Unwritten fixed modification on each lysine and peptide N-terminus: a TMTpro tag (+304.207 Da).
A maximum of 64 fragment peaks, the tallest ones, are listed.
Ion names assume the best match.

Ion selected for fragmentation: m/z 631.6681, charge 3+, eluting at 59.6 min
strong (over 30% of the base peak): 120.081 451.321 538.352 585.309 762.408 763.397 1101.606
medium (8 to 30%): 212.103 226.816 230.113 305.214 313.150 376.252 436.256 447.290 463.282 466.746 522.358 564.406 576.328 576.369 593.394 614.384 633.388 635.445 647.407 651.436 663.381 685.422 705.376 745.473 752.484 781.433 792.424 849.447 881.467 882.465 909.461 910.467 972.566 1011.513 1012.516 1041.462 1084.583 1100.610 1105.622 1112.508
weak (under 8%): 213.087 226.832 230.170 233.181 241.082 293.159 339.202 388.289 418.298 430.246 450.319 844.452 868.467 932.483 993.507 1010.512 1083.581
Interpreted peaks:
451.321  y1+
614.384  y2+
685.422  y3+
436.256  b1+
663.381  b4+
792.424  b5+
849.447  b6+
932.483  b7-H2O+
305.214  cleaved tag
Peptide call: MLGGEGTEEAYK
Conf.: near certain
Bond coverage: 7 of 11
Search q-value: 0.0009
From protein: Serine protease, subtilase family (Bd1444, Q6MN19)
Protein positions: 200-211
Species: Bdellovibrio bacteriovorus
Residues the ladder does not order: L2-G4, T7-E9
Further peaks fit a co-eluting peptide: AAEEGFTQTISK (3+), giving b2+ 447.290, y2+ 538.352, b3+ 576.328, y3+ 651.436, b4+ 705.376, y4+ 752.484, b6+ 909.461, b7+ 1010.512

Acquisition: The origin of the sample is Bdellovibrio bacteriovorus HD100. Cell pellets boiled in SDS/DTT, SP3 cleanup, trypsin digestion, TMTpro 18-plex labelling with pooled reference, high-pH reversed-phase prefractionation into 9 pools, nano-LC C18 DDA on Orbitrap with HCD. Sample conditions: strain: HD100 and K-12 MG1655; material: cell pellet; genotype: wild type; medium: Ca/HEPES buffer. Protease: trypsin. The instrument was Orbitrap Fusion Lumos.